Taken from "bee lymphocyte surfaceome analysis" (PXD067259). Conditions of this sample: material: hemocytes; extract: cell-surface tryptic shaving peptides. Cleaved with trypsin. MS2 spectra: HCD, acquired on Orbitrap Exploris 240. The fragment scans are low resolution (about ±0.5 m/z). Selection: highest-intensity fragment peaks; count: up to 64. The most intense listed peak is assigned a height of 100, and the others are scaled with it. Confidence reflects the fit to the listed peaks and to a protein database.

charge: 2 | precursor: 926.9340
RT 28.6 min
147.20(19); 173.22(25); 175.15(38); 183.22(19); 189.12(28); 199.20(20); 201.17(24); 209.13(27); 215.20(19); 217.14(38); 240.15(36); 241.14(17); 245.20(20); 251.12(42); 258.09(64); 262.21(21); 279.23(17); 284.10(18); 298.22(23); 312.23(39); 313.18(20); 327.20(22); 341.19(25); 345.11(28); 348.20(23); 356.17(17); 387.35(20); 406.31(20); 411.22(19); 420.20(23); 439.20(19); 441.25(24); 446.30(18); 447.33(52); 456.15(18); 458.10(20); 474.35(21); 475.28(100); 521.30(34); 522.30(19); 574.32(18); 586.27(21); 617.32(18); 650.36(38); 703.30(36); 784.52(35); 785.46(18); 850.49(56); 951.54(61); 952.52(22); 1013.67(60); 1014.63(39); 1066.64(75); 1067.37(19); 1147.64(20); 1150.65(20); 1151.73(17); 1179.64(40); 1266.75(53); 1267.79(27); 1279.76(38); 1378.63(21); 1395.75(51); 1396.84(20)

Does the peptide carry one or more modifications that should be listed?
No.

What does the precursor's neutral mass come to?
Taking the proton mass 1.00728 off the m/z and then multiplying by 2 gives 1851.853 Da.

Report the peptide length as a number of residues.
16 residues in total.

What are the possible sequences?
ISEQESLDTSLETMNR
Est. probability: 0.99

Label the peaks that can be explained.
{"175.15": "y1", "420.20": "y3", "521.30": "y4", "650.36": "y5", "850.49": "y7", "951.54": "y8", "1066.64": "y9", "1179.64": "y10", "1266.75": "y11", "1395.75": "y12", "201.17": "b2", "183.22": "b2-H2O", "312.23": "b3-H2O", "441.25": "b4-NH3", "173.22": "a2", "952.52": "y8 iso1", "1267.79": "y11 iso1", "1396.84": "y12 iso1"}